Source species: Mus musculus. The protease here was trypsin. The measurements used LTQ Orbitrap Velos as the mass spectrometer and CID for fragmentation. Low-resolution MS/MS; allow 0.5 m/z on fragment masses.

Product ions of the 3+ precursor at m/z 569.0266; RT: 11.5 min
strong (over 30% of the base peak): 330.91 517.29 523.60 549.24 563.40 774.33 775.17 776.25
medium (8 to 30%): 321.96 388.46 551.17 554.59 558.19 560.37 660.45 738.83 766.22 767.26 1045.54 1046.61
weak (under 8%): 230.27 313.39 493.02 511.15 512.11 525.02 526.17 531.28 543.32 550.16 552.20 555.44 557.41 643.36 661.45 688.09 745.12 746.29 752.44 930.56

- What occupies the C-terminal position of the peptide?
  Arginine, written R.

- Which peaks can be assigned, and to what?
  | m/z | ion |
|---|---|
| 660.45 | y3+ |
| 775.17 | y4+ |
| 388.46 | y4++ |
| 688.09 | y7++ |
| 930.56 | b4+ |
| 1045.54 | b5+ |
| 523.60 | b5++ |
| 766.22 | b7++ |
| 643.36 | y3-NH3+ |
| 330.91 | b1+ or y3++ |
| 661.45 | y3+ 13C |

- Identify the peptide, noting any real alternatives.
  [+229.1629]-TIK[+229.1629]EDQK[+229.1629]R (90%)